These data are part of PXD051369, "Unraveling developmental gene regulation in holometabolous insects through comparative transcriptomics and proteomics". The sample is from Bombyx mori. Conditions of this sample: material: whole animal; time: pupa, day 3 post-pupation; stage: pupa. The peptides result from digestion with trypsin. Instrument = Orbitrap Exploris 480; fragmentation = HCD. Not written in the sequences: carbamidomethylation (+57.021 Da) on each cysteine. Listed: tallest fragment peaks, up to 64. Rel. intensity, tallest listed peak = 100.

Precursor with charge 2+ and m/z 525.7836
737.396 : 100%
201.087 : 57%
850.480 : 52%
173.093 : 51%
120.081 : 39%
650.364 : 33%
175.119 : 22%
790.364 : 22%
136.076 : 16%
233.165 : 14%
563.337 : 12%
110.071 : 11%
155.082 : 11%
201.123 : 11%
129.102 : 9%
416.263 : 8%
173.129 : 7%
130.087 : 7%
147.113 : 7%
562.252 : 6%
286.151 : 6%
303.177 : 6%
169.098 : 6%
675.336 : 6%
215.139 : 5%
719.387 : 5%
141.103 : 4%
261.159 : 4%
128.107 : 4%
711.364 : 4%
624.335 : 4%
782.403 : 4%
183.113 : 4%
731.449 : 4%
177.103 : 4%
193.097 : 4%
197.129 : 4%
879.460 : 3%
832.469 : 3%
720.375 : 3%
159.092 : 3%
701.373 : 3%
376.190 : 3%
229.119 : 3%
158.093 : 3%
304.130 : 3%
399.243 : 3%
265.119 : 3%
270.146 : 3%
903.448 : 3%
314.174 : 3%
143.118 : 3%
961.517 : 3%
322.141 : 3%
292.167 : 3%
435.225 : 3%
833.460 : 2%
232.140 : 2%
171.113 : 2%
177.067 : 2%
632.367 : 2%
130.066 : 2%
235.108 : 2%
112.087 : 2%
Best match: AEISSFLQR (confidence 0.99)
Molecular formula: C46H75N13O15
Theoretical neutral mass: 1049.5506 Da
Error: +2.0 ppm
Bonds covered: 7 of 8
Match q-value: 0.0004
Taxon: Bombyx mori
Measured neutral mass: 1049.553 Da
Peak identities: 737.396 [y6] | 201.087 [b2] | 850.480 [y7] | 173.093 [a2] | 120.081 [imm. F] | 650.364 [y5] | 175.119 [y1] | 233.165 [FL-28 internal] | 563.337 [y4] | 201.123 [IS internal] | 416.263 [y3] | 173.129 [IS-28 internal] | 286.151 [y2-17] | 303.177 [y2] | 719.387 [y6-18] | 261.159 [FL internal] | 183.113 [IS-18 internal] | 832.469 [y7-18] | 720.375 [y6-17] | 158.093 [y1-17] | 304.130 [SSF-18 internal] | 314.174 [b3] | 961.517 [y8-18] | 322.141 [SSF internal] | 435.225 [ISSF internal] | 833.460 [y7-17] | 235.108 [SF internal] | 112.087 [imm. R-17]